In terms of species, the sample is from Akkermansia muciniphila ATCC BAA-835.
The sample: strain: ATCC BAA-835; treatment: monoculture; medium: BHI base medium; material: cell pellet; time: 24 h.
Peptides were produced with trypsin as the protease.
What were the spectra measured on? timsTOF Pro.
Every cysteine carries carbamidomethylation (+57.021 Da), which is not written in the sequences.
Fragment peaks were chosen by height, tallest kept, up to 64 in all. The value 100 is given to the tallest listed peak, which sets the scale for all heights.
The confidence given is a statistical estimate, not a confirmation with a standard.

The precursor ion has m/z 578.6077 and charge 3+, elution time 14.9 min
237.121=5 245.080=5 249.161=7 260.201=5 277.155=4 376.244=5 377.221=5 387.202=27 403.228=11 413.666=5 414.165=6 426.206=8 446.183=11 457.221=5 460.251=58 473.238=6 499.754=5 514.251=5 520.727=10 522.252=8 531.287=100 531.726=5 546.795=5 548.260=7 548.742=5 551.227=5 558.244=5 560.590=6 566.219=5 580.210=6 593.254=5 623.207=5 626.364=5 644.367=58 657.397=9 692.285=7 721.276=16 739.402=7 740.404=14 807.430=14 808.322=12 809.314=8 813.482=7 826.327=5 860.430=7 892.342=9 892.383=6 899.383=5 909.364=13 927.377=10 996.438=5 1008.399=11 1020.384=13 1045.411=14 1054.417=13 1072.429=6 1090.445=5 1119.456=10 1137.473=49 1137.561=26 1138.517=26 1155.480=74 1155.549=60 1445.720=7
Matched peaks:
ion	m/z
y3	403.228
y4	460.251
y5	531.287
y6	644.367
y7	807.430
b8	826.327
b8(2+)	413.666
b9	927.377
b10	1090.445
y6-H2O	626.364
b6-NH3	623.207
b7-H2O	721.276
b8-H2O	808.322
b8-NH3	809.314
b9-H2O	909.364
b10-H2O	1072.429
b11-H2O(2+)	593.254
a9	899.383
Assignment: QSGHDDVSTYLAGVER
Match probability: 90%
Calculated mass: 1732.8016 Da; Precursor error: -0.2 ppm; Backbone bonds with an ion: 6 of 15; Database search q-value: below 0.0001; Protein match: Phosphoesterase (Amuc_2046, B2UP85); Protein positions: 104-119; Observed mass: 1732.801 Da; Residues the ladder does not order: Q1-S8, V14-R16